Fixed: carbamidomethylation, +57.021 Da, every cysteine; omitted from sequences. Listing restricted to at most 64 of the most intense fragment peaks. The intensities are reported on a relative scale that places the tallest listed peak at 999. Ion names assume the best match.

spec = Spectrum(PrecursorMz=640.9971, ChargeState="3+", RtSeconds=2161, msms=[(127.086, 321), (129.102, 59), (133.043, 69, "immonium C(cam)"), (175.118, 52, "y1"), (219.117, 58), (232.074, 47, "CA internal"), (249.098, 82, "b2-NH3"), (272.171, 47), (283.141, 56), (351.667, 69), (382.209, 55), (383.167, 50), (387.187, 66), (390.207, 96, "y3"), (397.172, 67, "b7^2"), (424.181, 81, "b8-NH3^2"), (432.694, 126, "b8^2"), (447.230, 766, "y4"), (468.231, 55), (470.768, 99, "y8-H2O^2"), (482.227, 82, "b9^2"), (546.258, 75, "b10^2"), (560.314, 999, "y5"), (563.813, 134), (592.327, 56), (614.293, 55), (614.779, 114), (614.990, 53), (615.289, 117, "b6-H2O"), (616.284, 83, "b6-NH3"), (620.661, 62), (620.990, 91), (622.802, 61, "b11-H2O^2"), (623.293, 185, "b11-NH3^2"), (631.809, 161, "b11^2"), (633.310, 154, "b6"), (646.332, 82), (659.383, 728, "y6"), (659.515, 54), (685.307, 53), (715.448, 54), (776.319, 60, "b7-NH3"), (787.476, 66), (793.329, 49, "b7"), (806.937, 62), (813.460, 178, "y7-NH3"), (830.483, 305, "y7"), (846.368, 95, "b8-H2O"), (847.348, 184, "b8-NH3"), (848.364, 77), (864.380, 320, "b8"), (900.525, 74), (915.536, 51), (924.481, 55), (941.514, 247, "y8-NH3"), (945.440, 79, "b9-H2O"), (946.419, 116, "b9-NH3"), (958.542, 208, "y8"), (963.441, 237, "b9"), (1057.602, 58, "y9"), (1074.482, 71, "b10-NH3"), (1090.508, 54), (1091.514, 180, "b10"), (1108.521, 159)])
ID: QHGPNVCAVQK(carb)VIGTNR, probability 0.90
PTMs: carbamylation on K11 | Formula: C79H133N29O25S | Error: -2.8 ppm | Explained intensity: 74% | Backbone bonds with an ion: 10 of 16 | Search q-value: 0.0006 | Source protein: Transforming growth factor-beta-induced protein ig-h3 (TGFBI, Q15582) | Residues: 43-59 | Taxon: Homo sapiens | Observed mass: 1919.969 Da

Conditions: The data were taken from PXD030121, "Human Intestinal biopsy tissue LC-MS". Sample origin: Homo sapiens. Biopsy ground in liquid nitrogen, TCA/acetone precipitation, urea solubilisation, reduction/alkylation, trypsin digestion; EASY-nLC 1200 nanoflow LC, Orbitrap Exploris 480, label-free. Recorded for this sample: material: colon biopsy tissue; clinical group: severe ulcerative colitis; treatment: none (no infliximab history). Enzymatic digestion was performed using trypsin. Fragmentation was carried out by HCD, with Orbitrap Exploris 480 as the instrument.